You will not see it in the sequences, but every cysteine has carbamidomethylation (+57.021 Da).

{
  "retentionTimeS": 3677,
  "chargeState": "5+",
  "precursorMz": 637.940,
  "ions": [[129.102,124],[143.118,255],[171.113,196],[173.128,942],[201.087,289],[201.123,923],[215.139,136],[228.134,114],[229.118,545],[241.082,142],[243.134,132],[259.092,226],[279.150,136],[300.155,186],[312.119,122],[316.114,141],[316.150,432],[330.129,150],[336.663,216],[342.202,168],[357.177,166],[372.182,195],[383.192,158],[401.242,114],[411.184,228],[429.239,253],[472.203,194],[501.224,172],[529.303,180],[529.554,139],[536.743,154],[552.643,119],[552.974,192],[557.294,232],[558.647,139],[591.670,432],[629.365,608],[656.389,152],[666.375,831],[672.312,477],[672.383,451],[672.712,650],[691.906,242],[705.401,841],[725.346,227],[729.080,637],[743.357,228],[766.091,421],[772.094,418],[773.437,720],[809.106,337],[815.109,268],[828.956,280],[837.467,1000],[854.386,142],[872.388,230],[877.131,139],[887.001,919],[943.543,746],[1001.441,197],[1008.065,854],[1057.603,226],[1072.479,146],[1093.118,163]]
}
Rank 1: TVDLQDAEEAVELVQYAYFKKVLEKEK, 99%
Modifications: none | Elemental formula: C145H229N33O47 | Monoisotopic mass: 3184.6544 Da | Backbone bonds with an ion: 15 of 26 | Source protein: DNA replication licensing factor MCM3 (MCM3, P25205) | Location: 636-662 | Organism: Homo sapiens | Measured neutral mass: 3184.664 Da
Ions assigned:
| m/z | ion |
|---|---|
| 837.467 | y13 2+ |
| 173.128 | a2 |
| 201.123 | b2 |
| 887.001 | y14 2+ |
| 1008.065 | y16 2+ |
| 705.401 | y17 3+ |
| 943.543 | y15 2+ |
| 773.437 | y12 2+ |
| 672.712 | y16 3+ isotope |
| 729.080 | y18 3+ |
| 629.365 | y15 3+ |
| 229.118 | internal DL |
| 672.383 | y16 3+ |
| 591.670 | y14 3+ |
| 316.150 | b3 |
| 772.094 | y19 3+ |
| 201.087 | internal AE |
| 828.956 | y13-NH3 2+ |
| 815.109 | y20 3+ |
| 143.118 | internal AV-CO |
| 429.239 | b4 |
| 691.906 | y11 2+ |
| 557.294 | b5 |
| 743.357 | b7 |
| 725.346 | b7-H2O |
| 1057.603 | y17 2+ |
| 259.092 | internal EE |
| 1001.441 | b9 |
| 171.113 | internal AV |
| 472.203 | internal DLQD |
| 300.155 | internal EAV |
| 342.202 | internal VEL |
| 357.177 | internal DLQ |
| 1093.118 | y18 2+ |
| 656.389 | y10 2+ |
| 330.129 | internal AEE |
| 1072.479 | b10 |
| 241.082 | internal EE-H2O |
| 854.386 | b8-H2O |
| 316.114 | internal DAE |
| 877.131 | y22 3+ |
| 558.647 | y13 3+ |
| 215.139 | internal EL-CO |
| 243.134 | internal EL |
| 129.102 | y1-H2O |
| 312.119 | internal AEE-H2O |
| 228.134 | internal VQ |
| 401.242 | a4 |

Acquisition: Sample organism: Homo sapiens. Proteins were subjected to digestion with trypsin. Fragmentation: HCD.